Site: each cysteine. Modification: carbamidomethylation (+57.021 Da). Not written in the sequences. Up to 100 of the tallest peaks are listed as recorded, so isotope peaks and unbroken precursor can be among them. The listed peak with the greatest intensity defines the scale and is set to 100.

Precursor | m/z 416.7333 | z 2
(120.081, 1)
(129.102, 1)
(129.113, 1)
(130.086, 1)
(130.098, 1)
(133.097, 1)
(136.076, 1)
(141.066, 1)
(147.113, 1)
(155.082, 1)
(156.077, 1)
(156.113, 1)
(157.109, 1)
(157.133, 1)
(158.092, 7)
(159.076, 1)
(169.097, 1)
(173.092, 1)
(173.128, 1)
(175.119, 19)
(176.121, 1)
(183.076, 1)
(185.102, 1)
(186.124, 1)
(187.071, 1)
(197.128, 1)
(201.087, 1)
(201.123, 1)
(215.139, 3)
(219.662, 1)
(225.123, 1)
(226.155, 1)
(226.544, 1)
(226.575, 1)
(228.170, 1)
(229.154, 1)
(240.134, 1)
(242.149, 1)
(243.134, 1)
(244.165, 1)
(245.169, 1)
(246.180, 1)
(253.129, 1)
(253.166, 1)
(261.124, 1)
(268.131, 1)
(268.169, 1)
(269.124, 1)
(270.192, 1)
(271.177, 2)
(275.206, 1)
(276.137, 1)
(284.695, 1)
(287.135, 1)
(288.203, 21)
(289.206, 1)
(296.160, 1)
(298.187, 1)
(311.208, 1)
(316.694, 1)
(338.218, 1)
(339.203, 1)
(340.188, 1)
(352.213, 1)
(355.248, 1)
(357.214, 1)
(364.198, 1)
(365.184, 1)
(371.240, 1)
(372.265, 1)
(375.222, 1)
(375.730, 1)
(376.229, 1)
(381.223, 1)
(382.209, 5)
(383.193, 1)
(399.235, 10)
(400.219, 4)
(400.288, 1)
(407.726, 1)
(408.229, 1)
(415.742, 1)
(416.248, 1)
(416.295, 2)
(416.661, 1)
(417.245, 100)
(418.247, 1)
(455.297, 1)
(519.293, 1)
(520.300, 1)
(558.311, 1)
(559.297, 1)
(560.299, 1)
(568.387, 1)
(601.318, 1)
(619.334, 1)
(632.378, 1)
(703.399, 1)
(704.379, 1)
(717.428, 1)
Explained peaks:
* 129.102 = y1-H2O
* 244.165 = y2
* 147.113 = y1
* 407.726 = precursor-H2O^2
* 173.092 = a2
* 519.293 = y4
* 130.086 = y1-NH3
* 372.265 = y3
* 632.378 = y5
* 455.297 = y4-CH4SO
* 408.229 = precursor-H2O^2 iso1
* 226.155 = y2-H2O
* 316.694 = y5^2
* 284.695 = y5-CH4SO^2
* 201.087 = b2
* 183.076 = b2-H2O
* 245.169 = y2 iso1
* 296.160 = b3-H2O
* 352.213 = y6^2
* 520.300 = y4 iso1
Sequence: EALM[+15.9949]KPK (85%)
PTMs: oxidation on M4
Elemental formula: C36H65N9O11S
Precursor mass error: -0.5 ppm
Intensity explained: 2%
Bond coverage: 6 of 6
From protein: Ribosome biogenesis GTPase YqeH (Ferpe_1604, H9UDS0)
Location: 355-361
Organism: Fervidobacterium pennivorans
Precursor neutral mass: 831.452 Da
Residues whose order the peaks leave open: none

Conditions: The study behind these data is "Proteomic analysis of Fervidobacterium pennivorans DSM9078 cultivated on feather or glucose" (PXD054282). Species sampled: Fervidobacterium pennivorans DSM 9078. Experimental condition: strain: DSM 9078; genome: CP003260. Enzyme used for proteolysis: trypsin. The experiment used Orbitrap Exploris 480 as its mass spectrometer.